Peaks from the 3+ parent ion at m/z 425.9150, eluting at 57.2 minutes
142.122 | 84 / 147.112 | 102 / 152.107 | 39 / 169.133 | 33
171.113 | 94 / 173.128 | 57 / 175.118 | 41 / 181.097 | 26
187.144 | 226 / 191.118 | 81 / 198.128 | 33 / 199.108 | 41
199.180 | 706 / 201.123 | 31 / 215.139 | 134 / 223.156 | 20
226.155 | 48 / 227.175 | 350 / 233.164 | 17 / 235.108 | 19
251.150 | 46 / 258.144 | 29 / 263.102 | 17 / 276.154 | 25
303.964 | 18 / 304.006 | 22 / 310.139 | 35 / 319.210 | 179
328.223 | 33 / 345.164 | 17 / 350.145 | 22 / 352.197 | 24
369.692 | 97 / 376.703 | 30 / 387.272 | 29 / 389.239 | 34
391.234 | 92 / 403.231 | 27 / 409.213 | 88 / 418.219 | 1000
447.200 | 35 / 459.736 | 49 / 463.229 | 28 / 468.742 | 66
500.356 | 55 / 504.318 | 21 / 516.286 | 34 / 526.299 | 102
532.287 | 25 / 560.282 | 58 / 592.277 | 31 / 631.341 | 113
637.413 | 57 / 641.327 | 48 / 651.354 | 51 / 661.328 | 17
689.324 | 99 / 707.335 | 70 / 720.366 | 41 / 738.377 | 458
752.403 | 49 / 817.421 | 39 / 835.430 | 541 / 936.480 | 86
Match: ILLTPPDHLEK - 0.99
Mods: none
Calculated mass: 1274.7234 Da
Mass error: -0.2 ppm
Bond coverage: 9 of 10
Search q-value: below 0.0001
Species: Bos taurus
Measured neutral mass: 1274.723 Da
Ion assignments: y1 147.112, internal TP-CO 171.113, internal TP-H2O 181.097, internal LT-CO 187.144, internal TP 199.108, a2 199.180, internal LT 215.139, internal HL-CO 223.156, b2 227.175, internal HL 251.150, y2-H2O 258.144, y2 276.154, internal PPD 310.139, internal LLT 328.223, internal PDH 350.145, y6(2+) 369.692, y3 389.239, y7-H2O(2+) 409.213, y7(2+) 418.219, internal PPDH 447.200, y8-H2O(2+) 459.736, internal PDHL 463.229, y8(2+) 468.742, y4 526.299, internal PPDHL 560.282, y5 641.327, internal PPDHLE 689.324, y6-H2O 720.366, y6 738.377, y7-H2O 817.421, y7 835.430, y8 936.480

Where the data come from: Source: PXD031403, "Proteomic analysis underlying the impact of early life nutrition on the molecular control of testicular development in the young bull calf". The biological source of the sample is Bos taurus. Testis tissue homogenized, digested with PreOmics iST kit; label-free DDA on Q Exactive HF-X with M-Class UPLC, C18 column, 85 min gradient. Experimental condition: material: testes parenchyma. Digestion enzyme: trypsin. Ions fragmented via HCD.